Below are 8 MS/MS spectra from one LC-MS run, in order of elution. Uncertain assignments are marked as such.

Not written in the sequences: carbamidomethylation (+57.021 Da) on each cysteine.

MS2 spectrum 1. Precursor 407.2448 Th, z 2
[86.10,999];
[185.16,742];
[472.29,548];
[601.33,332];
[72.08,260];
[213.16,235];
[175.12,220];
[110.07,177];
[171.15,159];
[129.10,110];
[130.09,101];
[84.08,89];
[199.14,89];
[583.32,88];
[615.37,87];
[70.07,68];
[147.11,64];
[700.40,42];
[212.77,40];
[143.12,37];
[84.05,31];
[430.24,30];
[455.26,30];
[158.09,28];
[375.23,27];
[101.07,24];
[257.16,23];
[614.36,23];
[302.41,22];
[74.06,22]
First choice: IVEPTVR (98%)
Bond coverage: 5 of 6
Order not fixed by the main ion series: T5-V6
Fragment assignments: 175.12 y1, 375.23 y3, 472.29 y4, 601.33 y5, 700.40 y6, 213.16 b2, 158.09 y1-NH3, 257.16 y2-NH3, 455.26 y4-NH3, 583.32 y5-H2O, 185.16 a2, 70.07 imm P, 72.08 imm V, 74.06 imm T, 84.05 imm E-H2O, 86.10 imm L/I

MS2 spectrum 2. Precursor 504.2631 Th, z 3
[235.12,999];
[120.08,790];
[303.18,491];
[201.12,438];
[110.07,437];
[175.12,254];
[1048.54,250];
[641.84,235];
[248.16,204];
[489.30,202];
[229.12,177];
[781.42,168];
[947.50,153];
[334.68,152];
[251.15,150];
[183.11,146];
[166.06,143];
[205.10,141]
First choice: IDPHTEESLIQTK (90%)
Bond coverage: 5 of 12
Order not fixed by the main ion series: I1-D2, P3-H4, E6-L9, I10-Q11, T12-K13
Fragment assignments: 248.16 y2, 489.30 y4, 947.50 y8, 1048.54 y9, 641.84 y11++, 229.12 b2, 201.12 a2, 110.07 imm H

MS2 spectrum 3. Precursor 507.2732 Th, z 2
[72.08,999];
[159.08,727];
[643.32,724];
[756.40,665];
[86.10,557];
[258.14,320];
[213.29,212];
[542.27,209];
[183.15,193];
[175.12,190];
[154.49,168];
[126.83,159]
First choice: TGVLTFGYR (99%)
Bond coverage: 5 of 8
Order not fixed by the main ion series: T1-G2, F6-Y8
Fragment assignments: 175.12 y1, 542.27 y4, 643.32 y5, 756.40 y6, 159.08 b2, 258.14 b3, 72.08 imm V, 86.10 imm L/I

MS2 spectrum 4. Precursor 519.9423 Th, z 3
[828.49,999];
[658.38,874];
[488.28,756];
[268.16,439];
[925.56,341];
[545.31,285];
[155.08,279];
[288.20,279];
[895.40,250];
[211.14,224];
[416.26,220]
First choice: IPSAASETEALAELR (60%)
Fragment assignments: 288.20 y2, 488.28 y4, 211.14 b2
Probably co-isolated: LPGLIELGAR [z=2] - 268.16 b3, 416.26 y4, 545.31 y5, 828.49 y8

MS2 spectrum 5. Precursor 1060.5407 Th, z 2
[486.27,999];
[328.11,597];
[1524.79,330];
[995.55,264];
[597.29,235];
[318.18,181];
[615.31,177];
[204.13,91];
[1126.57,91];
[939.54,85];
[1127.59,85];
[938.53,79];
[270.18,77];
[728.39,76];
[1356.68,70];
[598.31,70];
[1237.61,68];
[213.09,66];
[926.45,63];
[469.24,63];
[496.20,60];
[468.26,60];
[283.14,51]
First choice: VGLPDDPATQMGPIIEPANGK (99%)
Bond coverage: 9 of 20
Order not fixed by the main ion series: V1-L3, P4-D6, P7-M11, P13-I14, P17-A18, G20-K21
Fragment assignments: 204.13 y2, 318.18 y3, 486.27 y5, 615.31 y6, 728.39 y7, 938.53 y9, 995.55 y10, 270.18 b3, 597.29 b6, 469.24 y5-NH3, 1237.61 y12-NH3, 213.09 internal PD, 283.14 internal PAN, 328.11 internal PDD, 939.54 y9 iso1

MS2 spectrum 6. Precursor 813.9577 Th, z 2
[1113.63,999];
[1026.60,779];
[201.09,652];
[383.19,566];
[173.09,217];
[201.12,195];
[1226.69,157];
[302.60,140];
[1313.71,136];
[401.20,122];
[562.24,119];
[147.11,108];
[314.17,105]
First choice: AELSISPDVIRDALK (90%)
Bond coverage: 6 of 14
Order not fixed by the main ion series: A1-E2, P7-L14
Fragment assignments: 147.11 y1, 1026.60 y9, 1113.63 y10, 201.09 b2, 314.17 b3, 401.20 b4, 383.19 b4-H2O, 173.09 a2, 201.12 internal LS

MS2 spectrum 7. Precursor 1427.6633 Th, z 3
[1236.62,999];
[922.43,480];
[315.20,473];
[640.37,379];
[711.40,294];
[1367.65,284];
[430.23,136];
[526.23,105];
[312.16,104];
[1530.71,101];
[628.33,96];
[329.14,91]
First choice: LSEVAQESSNPWNNAGTGHAALCELNYMPQQGDAPLDPAK (60%)
Fragment assignments: 315.20 y3, 430.23 y4, 640.37 y6, 711.40 y7, 1236.62 y12, 1367.65 y13, 1530.71 y14, 628.33 b6, 312.16 b3-H2O

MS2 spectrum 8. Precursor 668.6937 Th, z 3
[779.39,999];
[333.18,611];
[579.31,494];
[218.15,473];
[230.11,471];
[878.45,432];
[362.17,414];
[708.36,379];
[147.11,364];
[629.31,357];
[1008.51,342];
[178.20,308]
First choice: TQGGAITLAALEVAEFVDAK (90%)
Bond coverage: 8 of 19
Order not fixed by the main ion series: T1-Q2, G3-E12, F16-V17
Fragment assignments: 147.11 y1, 218.15 y2, 333.18 y3, 579.31 y5, 708.36 y6, 779.39 y7, 878.45 y8, 230.11 b2, 362.17 internal FVD

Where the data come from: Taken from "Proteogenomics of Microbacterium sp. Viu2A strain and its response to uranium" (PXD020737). Species sampled: Microbacterium sp. Recorded for this sample: strain: Viu2A. Proteins were digested with trypsin. Acquired on Q Exactive HF.